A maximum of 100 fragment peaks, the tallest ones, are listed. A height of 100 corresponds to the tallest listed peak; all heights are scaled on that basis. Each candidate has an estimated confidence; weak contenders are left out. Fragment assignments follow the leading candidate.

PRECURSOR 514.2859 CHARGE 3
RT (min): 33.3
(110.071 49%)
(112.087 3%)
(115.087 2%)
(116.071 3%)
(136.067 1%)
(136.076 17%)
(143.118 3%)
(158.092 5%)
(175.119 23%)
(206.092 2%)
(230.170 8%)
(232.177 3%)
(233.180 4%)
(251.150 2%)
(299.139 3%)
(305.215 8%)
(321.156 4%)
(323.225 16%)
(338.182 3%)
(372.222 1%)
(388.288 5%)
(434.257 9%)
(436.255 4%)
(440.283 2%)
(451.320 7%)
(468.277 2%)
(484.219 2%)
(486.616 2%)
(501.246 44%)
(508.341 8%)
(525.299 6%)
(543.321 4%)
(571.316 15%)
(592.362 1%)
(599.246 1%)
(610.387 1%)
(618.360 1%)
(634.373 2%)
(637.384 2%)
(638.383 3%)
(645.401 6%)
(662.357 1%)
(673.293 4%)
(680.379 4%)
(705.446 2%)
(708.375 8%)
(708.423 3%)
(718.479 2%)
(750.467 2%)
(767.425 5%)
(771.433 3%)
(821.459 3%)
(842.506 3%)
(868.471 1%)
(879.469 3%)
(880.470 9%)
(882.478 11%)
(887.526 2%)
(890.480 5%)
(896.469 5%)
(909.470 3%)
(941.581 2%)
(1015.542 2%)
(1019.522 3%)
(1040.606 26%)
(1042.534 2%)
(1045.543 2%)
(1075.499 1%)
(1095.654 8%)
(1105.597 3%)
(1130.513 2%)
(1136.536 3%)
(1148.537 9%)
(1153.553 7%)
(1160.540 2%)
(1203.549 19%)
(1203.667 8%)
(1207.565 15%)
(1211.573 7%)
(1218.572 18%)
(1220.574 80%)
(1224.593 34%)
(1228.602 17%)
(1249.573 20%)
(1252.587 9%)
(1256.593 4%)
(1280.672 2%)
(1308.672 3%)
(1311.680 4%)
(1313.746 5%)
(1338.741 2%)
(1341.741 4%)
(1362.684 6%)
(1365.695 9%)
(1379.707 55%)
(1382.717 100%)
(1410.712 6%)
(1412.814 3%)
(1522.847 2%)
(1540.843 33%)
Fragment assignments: 112.087 (imm(R-NH3)), 136.076 (imm(Y)), 158.092 (y1-NH3), 175.119 (y1), 305.215 (intact tag), 321.156 (y2-NH3), 338.182 (y2), 436.255 (b1), 484.219 (y3-NH3), 501.246 (y3), 599.246 (y4-NH3), 673.293 (y5), 1040.606 (b4), 1105.597 (y6), 1203.667 (b5), 1540.843 (prec)
What it could be:
1) [+304.2071]-MK[+304.2071]GDYYR [firm]
PTMs: a TMTpro tag on the N-terminus and a TMTpro tag on K2 | Calculated monoisotopic mass: 1539.8365 Da | Precursor mass error: -0.4 ppm | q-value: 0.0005
Probably co-isolated: [+304.2071]-YGIEEHGK[+304.2071], 3+, precursor 514.29. Ions: 451.320 (y1), 508.341 (y2), 525.299 (b2), 638.383 (b3), 645.401 (y3), 767.425 (b4), 896.469 (b5)

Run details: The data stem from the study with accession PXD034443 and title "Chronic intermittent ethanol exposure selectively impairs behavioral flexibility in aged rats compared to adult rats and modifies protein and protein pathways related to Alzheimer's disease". Derived from Rattus norvegicus. Peptides were generated by digestion with trypsin. Analysis was carried out on Q Exactive HF.